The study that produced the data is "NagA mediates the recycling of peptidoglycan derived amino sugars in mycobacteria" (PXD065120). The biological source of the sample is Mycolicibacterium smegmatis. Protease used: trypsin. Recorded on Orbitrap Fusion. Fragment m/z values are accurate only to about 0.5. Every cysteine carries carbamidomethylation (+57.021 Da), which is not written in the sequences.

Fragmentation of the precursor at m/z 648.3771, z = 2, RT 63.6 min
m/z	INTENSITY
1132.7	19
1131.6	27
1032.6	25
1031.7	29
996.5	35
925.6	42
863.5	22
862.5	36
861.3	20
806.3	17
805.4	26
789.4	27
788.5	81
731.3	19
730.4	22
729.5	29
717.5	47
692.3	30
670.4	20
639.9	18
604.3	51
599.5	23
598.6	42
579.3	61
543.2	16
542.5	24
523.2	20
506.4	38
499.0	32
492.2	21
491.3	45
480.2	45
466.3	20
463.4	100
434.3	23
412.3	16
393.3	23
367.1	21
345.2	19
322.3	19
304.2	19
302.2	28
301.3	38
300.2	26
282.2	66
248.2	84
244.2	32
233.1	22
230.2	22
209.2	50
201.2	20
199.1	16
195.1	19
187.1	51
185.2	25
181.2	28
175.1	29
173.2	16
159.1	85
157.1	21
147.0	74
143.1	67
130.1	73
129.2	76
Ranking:
* VSLAHALIGWTK	99%
Calculated mass: 1294.7398 Da | Mass error: -0.1 ppm | Explained intensity: 52% | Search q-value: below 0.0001 | Protein: Fatty acid synthase (MSMEI_4637, I7GCU8) | Position in protein: 2330-2341 | Measured neutral mass: 1294.740 Da | Order taken from the database: V1-S2
Ion assignments: 129.2 (y1-H2O), 147.0 (y1), 187.1 (b2), 230.2 (y2-H2O), 248.2 (y2), 282.2 (b3-H2O), 300.2 (b3), 434.3 (y3), 463.4 (y8++), 480.2 (a5), 491.3 (y4), 499.0 (y9++), 579.3 (b6), 604.3 (y5), 692.3 (b7), 717.5 (y6), 788.5 (y7), 789.4 (y7 13C), 805.4 (b8), 806.3 (b8 13C), 862.5 (b9), 863.5 (b9 13C), 925.6 (y8), 996.5 (y9), 1131.6 (b11-H2O), 1132.7 (b11-H2O 13C)